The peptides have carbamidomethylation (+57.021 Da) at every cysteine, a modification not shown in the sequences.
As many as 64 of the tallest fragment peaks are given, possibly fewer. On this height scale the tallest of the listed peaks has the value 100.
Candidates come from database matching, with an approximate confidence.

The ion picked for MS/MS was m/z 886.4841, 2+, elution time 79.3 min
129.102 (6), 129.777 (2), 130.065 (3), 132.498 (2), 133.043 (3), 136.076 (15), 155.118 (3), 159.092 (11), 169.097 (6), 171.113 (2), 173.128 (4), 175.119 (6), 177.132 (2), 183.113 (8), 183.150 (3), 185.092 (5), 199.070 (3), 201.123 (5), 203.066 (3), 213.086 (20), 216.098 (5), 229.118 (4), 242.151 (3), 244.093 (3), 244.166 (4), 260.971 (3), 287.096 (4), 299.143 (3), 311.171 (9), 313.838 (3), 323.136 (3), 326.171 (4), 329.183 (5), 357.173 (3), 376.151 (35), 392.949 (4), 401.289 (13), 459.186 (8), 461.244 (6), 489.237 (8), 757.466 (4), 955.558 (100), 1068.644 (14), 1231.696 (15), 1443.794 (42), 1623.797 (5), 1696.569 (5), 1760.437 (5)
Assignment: ISQPDYLPTLQDILR (prob. 0.99)
Modifications: none; Molecular formula: C80H130N20O25; Theoretical neutral mass: 1770.9516 Da; Mass error: +1.2 ppm; Intensity explained: 74%; Cleavages seen: 8 of 14; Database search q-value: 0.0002; Organism: Elysia crispata; Observed mass: 1770.954 Da; Stretches of unproven order: I1-S2, P4-D5, P8-T9, L10-D12
Fragment annotation:
955.558,y8
1443.794,y12
376.151,internal PDY
213.086,internal PD
1231.696,y10
136.076,imm(Y)
1068.644,y9
401.289,y3
311.171,b3-H2O
183.113,b2-H2O
489.237,internal PDYL
175.119,y1
185.092,internal PD-CO
329.183,b3
201.123,b2
216.098,internal SQ
173.128,a2
229.118,internal DI
757.466,y6
242.151,internal LQ
244.093,internal QD

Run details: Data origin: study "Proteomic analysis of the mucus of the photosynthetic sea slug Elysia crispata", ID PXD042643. The sample is from Elysia crispata. Sample details: material: mucus; time: adult. The protease here was trypsin. Instrument and fragmentation method: Q Exactive, HCD.